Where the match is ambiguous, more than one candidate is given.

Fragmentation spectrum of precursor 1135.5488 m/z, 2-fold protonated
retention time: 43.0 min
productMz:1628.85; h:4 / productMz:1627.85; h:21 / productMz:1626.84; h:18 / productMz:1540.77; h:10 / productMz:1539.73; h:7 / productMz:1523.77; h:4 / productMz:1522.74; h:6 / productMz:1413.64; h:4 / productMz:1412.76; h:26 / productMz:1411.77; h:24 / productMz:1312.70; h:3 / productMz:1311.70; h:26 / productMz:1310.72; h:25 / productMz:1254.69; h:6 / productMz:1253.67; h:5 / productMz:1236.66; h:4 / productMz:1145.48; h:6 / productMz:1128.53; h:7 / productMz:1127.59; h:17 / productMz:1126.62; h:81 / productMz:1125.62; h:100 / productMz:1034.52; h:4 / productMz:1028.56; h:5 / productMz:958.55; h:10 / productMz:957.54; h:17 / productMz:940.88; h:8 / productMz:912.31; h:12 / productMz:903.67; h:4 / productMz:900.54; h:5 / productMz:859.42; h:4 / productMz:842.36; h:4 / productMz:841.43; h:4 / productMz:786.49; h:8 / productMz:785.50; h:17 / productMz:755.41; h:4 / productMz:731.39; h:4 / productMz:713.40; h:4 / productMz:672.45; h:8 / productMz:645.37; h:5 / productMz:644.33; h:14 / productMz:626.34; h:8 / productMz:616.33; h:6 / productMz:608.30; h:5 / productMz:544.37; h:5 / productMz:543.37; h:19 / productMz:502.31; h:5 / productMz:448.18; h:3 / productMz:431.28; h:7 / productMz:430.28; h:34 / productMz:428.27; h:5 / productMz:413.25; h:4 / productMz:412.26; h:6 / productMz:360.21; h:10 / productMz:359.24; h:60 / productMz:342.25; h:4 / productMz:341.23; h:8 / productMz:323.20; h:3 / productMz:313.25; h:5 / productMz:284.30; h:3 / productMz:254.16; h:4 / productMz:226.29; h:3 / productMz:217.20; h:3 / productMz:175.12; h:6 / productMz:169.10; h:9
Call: TDSSGPVSQTGQPAGDLELAPSR
Certainty: 0.99
Chemical formula: C93H152N28O38
Intensity explained: 75%
Bonds covered: 18 of 22
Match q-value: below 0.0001
Protein's organism: Mus musculus
Order taken from the database: T1-D2, P6-V7, P21-S22
Peak labels: y1 at 175.12, b2 at 217.20, y3-H2O at 341.23, y3 at 359.24, y3 M+1 at 360.21, y4-H2O at 412.26, y4 at 430.28, y4 M+1 at 431.28, b5 at 448.18, y5 at 543.37, y5 M+1 at 544.37, a7 at 616.33, b7-H2O at 626.34, b7 at 644.33, b7 M+1 at 645.37, y6 at 672.45, b8-H2O at 713.40, b8 at 731.39, y7 at 785.50, y7 M+1 at 786.49, b9-H2O at 841.43, b9-NH3 at 842.36, b9 at 859.42, y8 at 900.54, y18++ at 912.31, y19++ at 940.88, y9 at 957.54, y9 M+1 at 958.55, y10 at 1028.56, y11 at 1125.62, b12 at 1145.48, y12-NH3 at 1236.66, y12 at 1253.67, y13 at 1310.72, y13 M+1 at 1311.70, y14 at 1411.77, y14 M+1 at 1412.76, y15-NH3 at 1522.74, y15-NH3 M+1 at 1523.77, y15 at 1539.73, y16 at 1626.84, y16 M+1 at 1627.85

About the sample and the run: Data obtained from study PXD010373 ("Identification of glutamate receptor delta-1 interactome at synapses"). The analysed material came from Mus musculus. Conditions of this sample: strain: Swiss; material: brain synaptic membrane fraction; time: postnatal day 15; extract: immunoprecipitation, on-bead tryptic digest. Digest: trypsin. Spectra from Orbitrap Fusion Lumos, fragmentation method HCD. Expect fragment mass errors of up to 0.5 m/z.